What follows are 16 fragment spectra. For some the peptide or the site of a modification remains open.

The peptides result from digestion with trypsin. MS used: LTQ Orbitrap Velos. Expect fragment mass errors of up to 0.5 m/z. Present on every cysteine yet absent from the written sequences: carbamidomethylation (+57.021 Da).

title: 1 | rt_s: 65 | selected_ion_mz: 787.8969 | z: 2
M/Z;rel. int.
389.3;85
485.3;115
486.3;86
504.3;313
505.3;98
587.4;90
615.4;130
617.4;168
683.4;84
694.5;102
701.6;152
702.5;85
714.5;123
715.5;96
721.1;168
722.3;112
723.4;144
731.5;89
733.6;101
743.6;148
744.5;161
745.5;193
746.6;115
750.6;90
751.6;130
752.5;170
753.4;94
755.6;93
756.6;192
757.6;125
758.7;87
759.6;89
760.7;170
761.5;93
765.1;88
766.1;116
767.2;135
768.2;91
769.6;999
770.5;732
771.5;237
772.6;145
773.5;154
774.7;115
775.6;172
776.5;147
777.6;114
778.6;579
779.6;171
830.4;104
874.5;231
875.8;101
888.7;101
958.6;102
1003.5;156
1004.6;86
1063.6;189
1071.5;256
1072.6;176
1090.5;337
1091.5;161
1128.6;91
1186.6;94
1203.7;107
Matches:
* (+42.01)-ISELSEEQIDTLR: 0.85
* other: 0.15
Modified residues: acetylation on the N-terminus | Precursor mass error: -2.7 ppm | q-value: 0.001 | Measured neutral mass: 1573.779 Da | Stretches of unproven order: I1-E3, T11-R13
Peaks accounted for: 778.6 is precursor-H2O++; 1090.5 is y9; 504.3 is y4; 1071.5 is b9; 874.5 is y7; 745.5 is y6; 617.4 is y5; 1091.5 is y9 M+1; 1003.5 is y8; 485.3 is b4; 746.6 is y6 M+1; 1203.7 is y10; 830.4 is b7; 505.3 is y4 M+1; 1186.6 is b10; 1004.6 is y8 M+1; 389.3 is y3; 683.4 is b6-H2O

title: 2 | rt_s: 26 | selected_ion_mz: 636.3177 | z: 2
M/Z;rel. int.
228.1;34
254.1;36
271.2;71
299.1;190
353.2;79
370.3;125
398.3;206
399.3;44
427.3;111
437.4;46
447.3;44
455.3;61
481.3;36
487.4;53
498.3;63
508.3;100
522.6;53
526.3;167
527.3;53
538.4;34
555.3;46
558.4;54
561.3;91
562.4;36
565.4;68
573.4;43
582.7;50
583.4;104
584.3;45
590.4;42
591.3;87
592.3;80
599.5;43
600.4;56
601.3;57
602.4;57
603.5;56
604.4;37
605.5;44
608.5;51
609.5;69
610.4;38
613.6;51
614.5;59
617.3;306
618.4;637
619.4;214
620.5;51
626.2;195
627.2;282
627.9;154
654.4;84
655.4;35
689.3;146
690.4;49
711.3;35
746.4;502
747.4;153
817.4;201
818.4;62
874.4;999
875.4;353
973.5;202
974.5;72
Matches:
* VGAAVGAGAGNEE(+14.02)R: 0.45
* VGAAVGAGAGNE(+14.02)ER: 0.45
Same sequence; the site is what is uncertain.
Measured neutral mass: 1270.621 Da
Peaks accounted for (top candidate): 874.4 is y9; 618.4 is y5; 746.4 is y7; 875.4 is y9 M+1; 627.2 is precursor-H2O++; 619.4 is y5 M+1; 398.3 is b5; 973.5 is y10; 817.4 is y8; 299.1 is b4; 526.3 is b7; 747.4 is y7 M+1; 689.3 is y6; 370.3 is a5; 427.3 is a6; 583.4 is b8; 508.3 is b7-H2O; 561.3 is y4; 654.4 is b9; 974.5 is y10 M+1; 271.2 is a4; 565.4 is b8-H2O; 498.3 is a7; 818.4 is y8 M+1; 455.3 is b6; 601.3 is y5-NH3; 600.4 is y5-H2O; 558.4 is y12++; 527.3 is b7 M+1; 690.4 is y6 M+1; 437.4 is b6-H2O; 555.3 is a8; 584.3 is b8 M+1; 447.3 is y3; 399.3 is b5 M+1; 562.4 is y4 M+1; 711.3 is b10; 655.4 is b9 M+1; 228.1 is b3

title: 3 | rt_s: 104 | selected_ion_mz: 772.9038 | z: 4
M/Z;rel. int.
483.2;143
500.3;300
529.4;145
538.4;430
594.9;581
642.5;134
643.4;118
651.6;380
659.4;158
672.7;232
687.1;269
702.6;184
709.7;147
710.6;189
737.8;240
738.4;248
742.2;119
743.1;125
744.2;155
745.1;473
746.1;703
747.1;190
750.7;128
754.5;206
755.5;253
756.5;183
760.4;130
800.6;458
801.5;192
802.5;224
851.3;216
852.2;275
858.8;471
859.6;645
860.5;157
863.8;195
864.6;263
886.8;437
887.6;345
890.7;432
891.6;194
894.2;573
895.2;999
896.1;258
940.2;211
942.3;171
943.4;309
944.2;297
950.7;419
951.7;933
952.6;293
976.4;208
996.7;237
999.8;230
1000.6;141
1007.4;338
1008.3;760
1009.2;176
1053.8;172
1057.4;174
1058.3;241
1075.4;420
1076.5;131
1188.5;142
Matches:
* ANSNICTSQVLLAN(+0.98)IASLYAVYHGPIGLK: 0.70
* ANSNICTSQVLLANIASLYAVYHGPIGLK at M+1: 0.10
* other: 0.20
A deamidated peptide is hard to tell from a heavier isotope of the unmodified one.
Measured neutral mass: 3087.586 Da
Peaks accounted for (top candidate): 745.1 is y14++; 858.8 is y16++; 1075.4 is b10; 1007.4 is y19++; 500.3 is b5; 976.4 is b9; 1057.4 is y20++ or b10-H2O; 1053.8 is b20++; 483.2 is b5-NH3; 1188.5 is b11; 1076.5 is b10 M+1

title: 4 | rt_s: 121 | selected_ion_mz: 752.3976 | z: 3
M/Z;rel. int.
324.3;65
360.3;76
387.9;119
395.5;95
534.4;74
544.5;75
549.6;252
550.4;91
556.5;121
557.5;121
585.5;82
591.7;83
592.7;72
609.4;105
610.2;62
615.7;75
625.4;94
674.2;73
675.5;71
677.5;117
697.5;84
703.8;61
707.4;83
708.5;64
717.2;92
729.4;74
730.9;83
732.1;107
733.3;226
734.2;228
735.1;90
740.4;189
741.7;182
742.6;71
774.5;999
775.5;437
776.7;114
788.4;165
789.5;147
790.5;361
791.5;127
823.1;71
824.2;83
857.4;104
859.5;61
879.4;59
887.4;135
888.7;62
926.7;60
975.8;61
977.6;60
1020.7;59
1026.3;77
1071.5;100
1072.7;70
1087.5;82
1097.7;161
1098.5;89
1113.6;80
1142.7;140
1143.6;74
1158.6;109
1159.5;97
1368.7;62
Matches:
* SFFQVSDFIAP(+15.99)LIPFGLGAGR: 0.35
* other: 0.65
Measured neutral mass: 2254.171 Da
Peaks accounted for: 774.5 is y8; 775.5 is y8 M+1; 741.7 is b13++; 1142.7 is b10; 387.9 is y8++; 677.5 is y7; 609.4 is b5; 1071.5 is b9; 824.2 is y16++; 1113.6 is y11; 360.3 is y4; 1143.6 is b10 M+1; 1072.7 is b9 M+1; 1368.7 is b12

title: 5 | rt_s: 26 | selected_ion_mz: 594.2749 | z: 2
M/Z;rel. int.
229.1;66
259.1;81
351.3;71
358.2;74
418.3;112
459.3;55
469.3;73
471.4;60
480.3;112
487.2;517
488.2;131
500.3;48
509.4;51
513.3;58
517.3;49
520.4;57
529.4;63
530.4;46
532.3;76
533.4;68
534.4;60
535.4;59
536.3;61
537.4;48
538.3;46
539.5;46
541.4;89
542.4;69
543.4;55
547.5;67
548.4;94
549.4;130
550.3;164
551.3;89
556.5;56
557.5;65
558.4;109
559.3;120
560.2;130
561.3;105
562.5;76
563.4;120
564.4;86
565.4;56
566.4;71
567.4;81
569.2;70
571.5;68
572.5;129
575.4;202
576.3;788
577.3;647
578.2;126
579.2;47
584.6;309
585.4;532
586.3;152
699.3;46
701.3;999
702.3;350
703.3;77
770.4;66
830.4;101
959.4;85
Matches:
* LDEQ(+0.98)PGETAAR: 0.99
Modified residues: deamidation on Q4 | Precursor mass error: -9.5 ppm | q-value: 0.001 | Measured neutral mass: 1186.535 Da | Stretches of unproven order: L1-D2, P5-E7, T8-R11
Peaks accounted for: 701.3 is y7; 585.4 is precursor-H2O++; 487.2 is b4; 702.3 is y7 M+1; 488.2 is b4 M+1; 418.3 is y4; 480.3 is y9++; 830.4 is y8; 959.4 is y9; 358.2 is b3; 469.3 is b4-H2O; 351.3 is y7++; 229.1 is b2; 770.4 is b7; 459.3 is a4

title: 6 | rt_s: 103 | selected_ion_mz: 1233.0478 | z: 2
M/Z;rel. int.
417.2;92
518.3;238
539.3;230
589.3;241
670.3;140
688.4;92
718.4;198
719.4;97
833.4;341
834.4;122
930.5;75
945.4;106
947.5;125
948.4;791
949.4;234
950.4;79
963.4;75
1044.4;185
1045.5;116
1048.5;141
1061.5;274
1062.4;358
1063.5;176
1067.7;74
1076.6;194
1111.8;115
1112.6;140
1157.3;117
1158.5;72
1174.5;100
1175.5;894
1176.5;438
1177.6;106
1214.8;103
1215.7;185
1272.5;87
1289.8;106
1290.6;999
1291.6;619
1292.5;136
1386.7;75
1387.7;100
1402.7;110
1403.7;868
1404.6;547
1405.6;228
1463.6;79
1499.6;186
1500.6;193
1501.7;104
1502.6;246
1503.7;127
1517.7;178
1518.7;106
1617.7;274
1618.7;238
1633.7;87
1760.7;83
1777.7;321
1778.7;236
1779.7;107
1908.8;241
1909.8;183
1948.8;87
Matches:
* ELAGWMCDVLDNIN(+0.98)DEATIER: 0.85
* other: 0.15
Modified residues: deamidation on N14 | Precursor mass error: -3.1 ppm | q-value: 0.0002 | Measured neutral mass: 2464.081 Da | Stretches of unproven order: E1-A3, G4-W5, I19-R21
Peaks accounted for: 1290.6 is y11; 1175.5 is y10; 1403.7 is y12; 948.4 is y8; 1291.6 is y11 M+1; 1176.5 is y10 M+1; 1062.4 is b9; 833.4 is y7; 1777.7 is y15; 1061.5 is y9; 1617.7 is y14; 1502.6 is y13; 589.3 is y5; 1908.8 is y16; 1618.7 is y14 M+1; 518.3 is y4; 1778.7 is y15 M+1; 949.4 is y8 M+1; 539.3 is b5-H2O; 718.4 is y6; 1076.6 is y18++; 1500.6 is b13-NH3; 1499.6 is b13-H2O; 1044.4 is b9-H2O; 1909.8 is y16 M+1; 1517.7 is b13; 1063.5 is b9 M+1; 670.3 is b6-H2O; 1503.7 is y13 M+1; 834.4 is y7 M+1; 1045.5 is b9-H2O M+1; 945.4 is b8-H2O; 1518.7 is b13 M+1; 1501.7 is b13-NH3 M+1; 719.4 is y6 M+1; 417.2 is y3; 688.4 is b6; 1272.5 is b11-H2O; 1760.7 is y15-NH3; 963.4 is b8; 930.5 is y8-H2O; 1067.7 is y18-H2O++

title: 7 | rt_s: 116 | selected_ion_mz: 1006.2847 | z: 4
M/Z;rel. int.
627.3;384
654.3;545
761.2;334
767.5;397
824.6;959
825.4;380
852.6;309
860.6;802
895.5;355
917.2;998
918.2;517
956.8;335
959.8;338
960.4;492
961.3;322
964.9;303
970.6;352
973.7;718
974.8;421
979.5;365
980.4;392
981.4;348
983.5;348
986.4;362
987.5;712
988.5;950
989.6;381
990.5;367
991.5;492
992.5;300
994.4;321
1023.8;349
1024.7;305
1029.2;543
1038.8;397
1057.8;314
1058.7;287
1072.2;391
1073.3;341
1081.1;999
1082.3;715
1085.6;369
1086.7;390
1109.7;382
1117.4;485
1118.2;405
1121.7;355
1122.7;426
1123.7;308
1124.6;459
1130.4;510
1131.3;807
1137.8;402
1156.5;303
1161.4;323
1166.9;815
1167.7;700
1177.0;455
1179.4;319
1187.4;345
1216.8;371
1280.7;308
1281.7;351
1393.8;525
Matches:
* HEAALGAGAAHSEALNFIVNTILAQKPELSAELTAIGHR at M+1: 0.50
* HEAALGAGAAHSEALNFIVNTILAQKPELSAQLTAIGHR at M+2: 0.15
* HEAALGAGAAHSEALN(+0.98)FIVNTILAQKPELSAQLTAIGHR at M+1: 0.10
* HEAALGAGAAHSEALNFIVNTILAQKPELSAQ(+0.98)LTAIGHR at M+1: 0.05
* other: 0.20
Measured neutral mass: 4021.110 Da (M+1 peak)
Peaks accounted for (top candidate): 1131.3 is y21++; 987.5 is b20++; 654.3 is y6; 1393.8 is y13; 767.5 is y7; 986.4 is b11

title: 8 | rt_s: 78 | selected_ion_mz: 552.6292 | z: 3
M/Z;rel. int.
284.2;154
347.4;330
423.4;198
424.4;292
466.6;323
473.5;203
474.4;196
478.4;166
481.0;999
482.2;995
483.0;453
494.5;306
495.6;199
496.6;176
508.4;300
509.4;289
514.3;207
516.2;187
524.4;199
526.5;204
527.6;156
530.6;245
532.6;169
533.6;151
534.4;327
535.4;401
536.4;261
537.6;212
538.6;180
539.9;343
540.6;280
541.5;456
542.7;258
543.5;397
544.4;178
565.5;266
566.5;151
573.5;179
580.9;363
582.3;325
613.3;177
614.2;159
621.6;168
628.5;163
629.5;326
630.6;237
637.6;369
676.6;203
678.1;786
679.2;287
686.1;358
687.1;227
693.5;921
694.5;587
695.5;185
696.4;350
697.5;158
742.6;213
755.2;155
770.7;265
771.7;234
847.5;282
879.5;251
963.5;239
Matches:
* LPLVAAQPGIW(+15.99)M(+15.99)AEK: 0.85
* other: 0.15
Modified residues: oxidation on W11 and oxidation on M12 | Precursor mass error: -5.7 ppm | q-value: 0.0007 | Measured neutral mass: 1654.866 Da | Stretches of unproven order: L1-V4, P8-G9, W11-K15
Peaks accounted for: 481.0 is b10++; 693.5 is b7; 696.4 is y5; 347.4 is y3 or b7++; 494.5 is b5 or y4; 424.4 is b9++; 565.5 is b6; 963.5 is y8; 423.4 is b4; 697.5 is y5 M+1

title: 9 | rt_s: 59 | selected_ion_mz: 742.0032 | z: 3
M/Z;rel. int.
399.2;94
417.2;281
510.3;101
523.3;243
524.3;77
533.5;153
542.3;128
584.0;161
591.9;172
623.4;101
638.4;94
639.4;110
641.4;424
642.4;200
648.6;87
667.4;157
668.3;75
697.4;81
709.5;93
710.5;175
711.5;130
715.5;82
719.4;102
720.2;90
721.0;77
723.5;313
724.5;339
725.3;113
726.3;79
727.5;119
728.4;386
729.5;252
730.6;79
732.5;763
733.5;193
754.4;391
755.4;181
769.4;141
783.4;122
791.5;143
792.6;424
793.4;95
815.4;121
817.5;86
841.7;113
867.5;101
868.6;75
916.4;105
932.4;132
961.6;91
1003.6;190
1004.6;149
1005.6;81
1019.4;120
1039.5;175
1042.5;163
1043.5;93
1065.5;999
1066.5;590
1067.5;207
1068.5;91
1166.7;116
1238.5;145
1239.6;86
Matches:
* TLQQAVQSGEYSDYQ(+0.98)QYSK: 0.45
* TLQQAVQSGEYSDYQQ(+0.98)YSK: 0.40
Same sequence; the site is what is uncertain.
Measured neutral mass: 2222.988 Da
Peaks accounted for (top candidate): 641.4 is b6; 792.6 is y13++; 728.4 is y12++; 642.4 is b6 M+1; 1039.5 is b18++; 591.9 is y9++; 1042.5 is b10; 769.4 is b7; 932.4 is y7; 542.3 is b5; 1019.4 is y8; 510.3 is y8++; 623.4 is b6-H2O; 1043.5 is b10 M+1; 817.5 is y6

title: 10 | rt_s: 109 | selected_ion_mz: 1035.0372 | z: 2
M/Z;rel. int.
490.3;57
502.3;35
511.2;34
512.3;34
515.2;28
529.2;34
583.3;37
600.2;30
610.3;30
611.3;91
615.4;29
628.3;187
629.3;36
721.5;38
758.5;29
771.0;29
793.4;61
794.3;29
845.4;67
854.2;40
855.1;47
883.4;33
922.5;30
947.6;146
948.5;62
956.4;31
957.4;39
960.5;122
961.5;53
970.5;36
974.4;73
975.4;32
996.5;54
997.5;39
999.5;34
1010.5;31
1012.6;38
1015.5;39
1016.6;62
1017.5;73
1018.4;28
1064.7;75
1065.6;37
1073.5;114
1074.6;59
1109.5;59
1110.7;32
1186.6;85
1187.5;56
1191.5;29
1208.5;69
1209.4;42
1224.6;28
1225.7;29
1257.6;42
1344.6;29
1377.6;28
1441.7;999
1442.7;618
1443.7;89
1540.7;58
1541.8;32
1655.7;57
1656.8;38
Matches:
* ANDIDVPSALIDSE(+14.02)IDVLR: 0.90
Modified residues: methylation on E14 | Precursor mass error: -4.3 ppm | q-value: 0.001 | Measured neutral mass: 2068.060 Da | Stretches of unproven order: N2-I4, D16-R19
Peaks accounted for: 1441.7 is y13; 1442.7 is y13 M+1; 628.3 is b6; 960.5 is y8; 1073.5 is y9; 611.3 is b6-NH3; 1186.6 is y10; 845.4 is y7; 1109.5 is b11; 1074.6 is y9 M+1; 1540.7 is y14; 1655.7 is y15; 1187.5 is y10 M+1; 996.5 is b10; 961.5 is y8 M+1; 1257.6 is y11; 997.5 is b10 M+1; 1656.8 is y15 M+1; 502.3 is y4; 511.2 is b5-H2O; 529.2 is b5; 999.5 is y18++; 883.4 is b9; 1541.8 is y14 M+1; 1110.7 is b11 M+1; 600.2 is a6; 610.3 is b6-H2O; 758.5 is y6; 771.0 is y14++; 1344.6 is y12; 615.4 is y5; 1224.6 is b12

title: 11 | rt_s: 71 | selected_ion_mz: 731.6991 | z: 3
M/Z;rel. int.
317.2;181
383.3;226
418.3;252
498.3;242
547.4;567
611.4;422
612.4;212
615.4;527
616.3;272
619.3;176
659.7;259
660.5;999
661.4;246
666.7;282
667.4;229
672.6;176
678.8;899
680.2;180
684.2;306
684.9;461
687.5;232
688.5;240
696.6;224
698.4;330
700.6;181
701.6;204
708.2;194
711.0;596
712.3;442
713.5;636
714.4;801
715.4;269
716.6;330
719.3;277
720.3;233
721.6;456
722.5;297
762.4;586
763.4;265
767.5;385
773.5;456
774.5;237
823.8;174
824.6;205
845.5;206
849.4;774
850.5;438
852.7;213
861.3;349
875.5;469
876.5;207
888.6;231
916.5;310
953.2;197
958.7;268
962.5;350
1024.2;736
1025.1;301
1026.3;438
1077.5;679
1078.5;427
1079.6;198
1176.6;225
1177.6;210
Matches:
* AAPSYEE(+14.02)LSNSQELLETGIK: 0.60
* AAPSYE(+14.02)ELSNSQELLETGIK: 0.25
* other: 0.15
Same sequence; the site is what is uncertain.
Measured neutral mass: 2192.075 Da
Peaks accounted for (top candidate): 660.5 is y6; 1024.2 is b19++; 711.0 is b13++; 762.4 is b7; 547.4 is y5; 875.5 is b8; 773.5 is y7; 1026.3 is y18++; 767.5 is b14++; 962.5 is b9; 716.6 is y13++; 958.7 is b18-H2O++; 763.4 is b7 M+1; 418.3 is y4; 661.4 is y6 M+1; 774.5 is y7 M+1; 888.6 is b16++; 852.7 is y15++; 876.5 is b8 M+1; 317.2 is y3; 619.3 is b6; 823.8 is b15++

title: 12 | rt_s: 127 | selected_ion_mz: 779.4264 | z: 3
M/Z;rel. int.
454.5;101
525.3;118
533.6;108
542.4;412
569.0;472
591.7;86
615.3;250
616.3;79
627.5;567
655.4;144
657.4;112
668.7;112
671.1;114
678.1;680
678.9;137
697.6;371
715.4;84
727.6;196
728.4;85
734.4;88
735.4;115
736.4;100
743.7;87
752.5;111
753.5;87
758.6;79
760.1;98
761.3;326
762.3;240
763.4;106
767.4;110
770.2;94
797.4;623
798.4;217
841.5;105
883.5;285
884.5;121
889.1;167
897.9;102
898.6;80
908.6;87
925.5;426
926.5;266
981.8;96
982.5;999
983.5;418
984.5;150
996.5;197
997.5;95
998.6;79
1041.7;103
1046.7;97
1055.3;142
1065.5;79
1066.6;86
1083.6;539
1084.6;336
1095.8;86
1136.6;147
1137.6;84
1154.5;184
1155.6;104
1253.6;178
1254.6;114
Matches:
* AGVSNLLDILSAVTGQS(-18.01)IPELEK: 0.40
* AGVSNLLDILSAVT(-18.01)GQSIPELEK: 0.35
* AGVSNLLDILSAVTGQSIPELE(-18.01)K: 0.05
* other: 0.20
Same sequence; the site is what is uncertain.
Measured neutral mass: 2335.257 Da
Peaks accounted for (top candidate): 982.5 is y9; 678.1 is b14++; 797.4 is y7; 627.5 is y12++ or b13++; 1083.6 is y10; 569.0 is b12-H2O++; 925.5 is y8; 983.5 is y9 M+1; 542.4 is b11++ or y10++; 697.6 is b15-H2O++; 1084.6 is y10 M+1; 761.3 is b16-H2O++; 883.5 is b9; 926.5 is y8 M+1; 615.3 is y5; 798.4 is y7 M+1; 996.5 is b10; 727.6 is y14++; 1154.5 is b12; 1253.6 is y12 or b13; 655.4 is b7; 1055.3 is y20++; 884.5 is b9 M+1; 671.1 is y13++; 841.5 is y16++; 1155.6 is b12 M+1; 997.5 is b10 M+1; 1095.8 is b22++ or y21-H2O++; 1066.6 is y10-NH3 or b11-NH3; 591.7 is y11++; 728.4 is y6; 616.3 is y5 M+1

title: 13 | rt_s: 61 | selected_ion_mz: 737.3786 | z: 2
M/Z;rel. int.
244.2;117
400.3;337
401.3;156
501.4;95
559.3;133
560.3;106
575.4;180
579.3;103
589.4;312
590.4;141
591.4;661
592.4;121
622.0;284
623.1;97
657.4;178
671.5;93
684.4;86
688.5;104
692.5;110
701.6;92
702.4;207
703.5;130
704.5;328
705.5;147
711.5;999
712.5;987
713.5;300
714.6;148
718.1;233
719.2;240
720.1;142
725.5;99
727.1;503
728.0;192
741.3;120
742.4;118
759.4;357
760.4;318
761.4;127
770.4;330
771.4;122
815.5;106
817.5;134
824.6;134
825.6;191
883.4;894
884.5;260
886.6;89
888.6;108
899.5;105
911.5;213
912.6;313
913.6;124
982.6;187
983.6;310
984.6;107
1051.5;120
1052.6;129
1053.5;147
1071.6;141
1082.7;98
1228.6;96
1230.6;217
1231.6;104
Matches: no confident match
Measured neutral mass: 1472.743 Da

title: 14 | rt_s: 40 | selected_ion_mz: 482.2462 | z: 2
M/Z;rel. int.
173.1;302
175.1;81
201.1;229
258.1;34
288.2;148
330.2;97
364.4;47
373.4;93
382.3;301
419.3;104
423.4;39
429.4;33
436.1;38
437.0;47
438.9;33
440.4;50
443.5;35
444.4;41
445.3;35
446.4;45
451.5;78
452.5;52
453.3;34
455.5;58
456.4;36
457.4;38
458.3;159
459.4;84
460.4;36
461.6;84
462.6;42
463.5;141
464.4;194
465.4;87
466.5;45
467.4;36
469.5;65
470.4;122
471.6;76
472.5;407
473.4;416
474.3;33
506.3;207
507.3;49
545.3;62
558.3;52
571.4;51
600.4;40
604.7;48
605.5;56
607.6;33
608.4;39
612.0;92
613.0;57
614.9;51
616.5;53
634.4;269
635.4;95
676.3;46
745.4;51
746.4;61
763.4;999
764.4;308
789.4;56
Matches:
* SIQ(+0.98)QSMLR: 0.75
* SIQESMLR: 0.20
Another sequence also explains some of the peaks.
Measured neutral mass: 962.478 Da
Peaks accounted for (top candidate): 763.4 is y6; 473.4 is precursor-H2O++; 764.4 is y6 M+1; 173.1 is a2; 382.3 is y6++; 634.4 is y5; 201.1 is b2; 506.3 is y4; 458.3 is b4; 288.2 is y2; 419.3 is y3; 330.2 is b3; 635.4 is y5 M+1; 373.4 is y6-H2O++; 175.1 is y1; 545.3 is b5; 746.4 is y6-NH3; 789.4 is b7; 745.4 is y6-H2O; 507.3 is y4 M+1; 676.3 is b6

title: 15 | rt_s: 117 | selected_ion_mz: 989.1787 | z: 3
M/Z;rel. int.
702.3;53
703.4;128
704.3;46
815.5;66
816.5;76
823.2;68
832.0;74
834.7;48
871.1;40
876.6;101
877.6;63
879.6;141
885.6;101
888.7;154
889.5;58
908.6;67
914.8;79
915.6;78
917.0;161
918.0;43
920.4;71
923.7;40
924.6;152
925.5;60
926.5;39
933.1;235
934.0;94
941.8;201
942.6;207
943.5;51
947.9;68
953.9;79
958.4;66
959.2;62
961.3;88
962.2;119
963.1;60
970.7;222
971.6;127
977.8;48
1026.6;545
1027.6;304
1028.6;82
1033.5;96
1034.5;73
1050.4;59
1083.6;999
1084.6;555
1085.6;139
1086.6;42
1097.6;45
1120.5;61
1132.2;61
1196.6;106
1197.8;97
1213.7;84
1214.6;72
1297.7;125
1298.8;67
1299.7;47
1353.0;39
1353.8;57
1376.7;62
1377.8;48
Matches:
* QPCAH(+15.99)VDIISPSAFETIGPIISELINK: 0.20
* QP(+15.99)CAHVDIISPSAFETIGPIISELINK: 0.20
* other: 0.60
Same sequence; the site is what is uncertain.
Measured neutral mass: 2964.514 Da
Peaks accounted for (top candidate): 1083.6 is y10; 1084.6 is y10 M+1; 1026.6 is y9; 1027.6 is y9 M+1; 933.1 is b17-H2O++; 970.7 is b18++; 941.8 is b17++; 703.4 is y6; 1297.7 is y12; 1196.6 is y11; 885.6 is b16++; 1197.8 is y11 M+1; 1033.5 is b9-NH3; 816.5 is y7; 1034.5 is b9-NH3 M+1; 920.4 is b8-NH3; 1298.8 is y12 M+1; 1050.4 is b9; 704.3 is y6 M+1

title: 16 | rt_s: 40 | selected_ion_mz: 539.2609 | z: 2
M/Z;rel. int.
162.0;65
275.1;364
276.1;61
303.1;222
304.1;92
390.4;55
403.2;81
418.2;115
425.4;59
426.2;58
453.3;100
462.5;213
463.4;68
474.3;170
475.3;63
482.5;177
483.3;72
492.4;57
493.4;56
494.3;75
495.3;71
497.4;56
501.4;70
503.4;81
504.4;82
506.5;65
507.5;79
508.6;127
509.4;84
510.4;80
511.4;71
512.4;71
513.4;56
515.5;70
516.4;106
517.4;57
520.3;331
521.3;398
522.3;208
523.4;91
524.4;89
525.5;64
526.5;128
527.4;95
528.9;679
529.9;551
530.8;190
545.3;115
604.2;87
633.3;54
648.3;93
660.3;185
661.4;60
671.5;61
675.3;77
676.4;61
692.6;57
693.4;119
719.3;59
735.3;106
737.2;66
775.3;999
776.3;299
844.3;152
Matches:
* (+26.02)-IYDDAAVER: 0.65
* other: 0.35
Measured neutral mass: 1076.507 Da
Peaks accounted for: 775.3 is y7; 275.1 is a2; 776.3 is y7 M+1; 303.1 is b2; 660.3 is y6; 474.3 is y4; 418.2 is b3; 545.3 is y5; 304.1 is y2; 604.2 is b5; 403.2 is y3; 675.3 is b6; 475.3 is y4 M+1; 661.4 is y6 M+1